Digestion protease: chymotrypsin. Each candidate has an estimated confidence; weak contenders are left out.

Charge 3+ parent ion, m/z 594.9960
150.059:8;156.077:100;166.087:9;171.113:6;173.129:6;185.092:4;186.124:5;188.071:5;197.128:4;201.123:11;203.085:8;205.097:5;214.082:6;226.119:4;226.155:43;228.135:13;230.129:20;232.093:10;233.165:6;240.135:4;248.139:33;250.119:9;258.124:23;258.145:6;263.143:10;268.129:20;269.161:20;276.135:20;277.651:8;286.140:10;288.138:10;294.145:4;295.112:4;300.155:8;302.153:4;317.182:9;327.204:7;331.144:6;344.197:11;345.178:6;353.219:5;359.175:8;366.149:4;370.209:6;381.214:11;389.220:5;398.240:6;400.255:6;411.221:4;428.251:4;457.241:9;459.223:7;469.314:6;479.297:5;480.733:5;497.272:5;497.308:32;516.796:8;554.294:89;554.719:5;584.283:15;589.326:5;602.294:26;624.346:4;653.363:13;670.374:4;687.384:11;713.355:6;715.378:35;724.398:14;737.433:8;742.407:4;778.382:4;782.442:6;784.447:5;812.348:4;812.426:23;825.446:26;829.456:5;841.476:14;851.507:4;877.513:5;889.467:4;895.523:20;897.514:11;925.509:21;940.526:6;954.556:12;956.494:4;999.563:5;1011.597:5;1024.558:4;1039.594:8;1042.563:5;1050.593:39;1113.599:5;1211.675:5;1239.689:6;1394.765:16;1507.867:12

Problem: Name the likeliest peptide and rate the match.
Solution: QFISSGLPKTAVPSTIH - 99%

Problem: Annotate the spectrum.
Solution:
156.077: y1
269.161: y2
370.209: y3
457.241: y4
554.294: y5
277.651: y5^2+
653.363: y6
724.398: y7
825.446: y8
1050.593: y10
1394.765: y14
276.135: b2
389.220: b3
516.796: y10-H2O^2+
258.124: b2-H2O
459.223: b4-NH3
602.294: b6-H2O
715.378: b7-H2O
812.426: b8-H2O
940.526: b9-H2O
1042.563: b10-NH3
1113.599: b11-NH3
1211.675: b12-H2O
248.139: a2
589.326: precursor-NH3^3+
171.113: internal GL
173.129: internal IS-CO
185.092: internal PS
197.128: internal VP
201.123: internal IS
214.082: internal SSG-H2O
226.155: internal PK
232.093: internal SSG
240.135: internal SGL-H2O
258.145: internal SGL
268.129: internal PST-H2O
286.140: internal PST
327.204: internal PKT
345.178: internal ISSG
398.240: internal PKTA
400.255: internal KTAV
497.308: internal PKTAV